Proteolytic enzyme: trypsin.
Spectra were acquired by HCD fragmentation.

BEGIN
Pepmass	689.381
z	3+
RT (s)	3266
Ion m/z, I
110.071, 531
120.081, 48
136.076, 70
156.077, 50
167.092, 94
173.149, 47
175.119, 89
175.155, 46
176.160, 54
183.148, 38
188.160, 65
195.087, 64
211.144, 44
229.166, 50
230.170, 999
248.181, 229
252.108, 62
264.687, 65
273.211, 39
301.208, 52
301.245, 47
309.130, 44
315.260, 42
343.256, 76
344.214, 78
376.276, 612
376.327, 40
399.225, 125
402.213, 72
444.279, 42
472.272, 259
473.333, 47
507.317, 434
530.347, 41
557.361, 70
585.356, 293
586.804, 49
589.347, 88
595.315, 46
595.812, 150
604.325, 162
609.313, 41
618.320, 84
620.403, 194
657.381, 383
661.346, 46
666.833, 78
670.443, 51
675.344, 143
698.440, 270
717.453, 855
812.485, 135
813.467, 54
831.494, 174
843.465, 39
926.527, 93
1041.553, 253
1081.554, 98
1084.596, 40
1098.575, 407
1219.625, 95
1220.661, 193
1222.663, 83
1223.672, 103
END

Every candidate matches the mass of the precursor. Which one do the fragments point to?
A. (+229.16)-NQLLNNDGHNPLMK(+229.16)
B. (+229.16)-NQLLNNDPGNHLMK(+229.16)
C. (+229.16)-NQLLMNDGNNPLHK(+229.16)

Best fit: A
b and y ions with a match: 15 for A, 10 for B and 5 for C.

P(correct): 0.99
Ion assignments: 376.276 [y(1)], 507.317 [y(2)], 620.403 [y(3)], 717.453 [y(4)], 831.494 [y(5)], 344.214 [b(1)], 472.272 [b(2)], 585.356 [b(3)], 698.440 [b(4)], 812.485 [b(5)], 926.527 [b(6)], 1041.553 [b(7)], 1098.575 [b(8)], 618.320 [b(9)++], 675.344 [b(10)++], 1081.554 [b(8)-NH3], 609.313 [b(9)-H2O++], 666.833 [b(10)-NH3++], 444.279 [a(2)], 557.361 [a(3)], 670.443 [a(4)], 167.092 [internal-GH-CO], 183.148 [internal-PL-CO], 195.087 [internal-GH], 211.144 [internal-PL], 252.108 [internal-HN], 309.130 [internal-GHN], 110.071 [imm(H)], 230.170 [whole tag]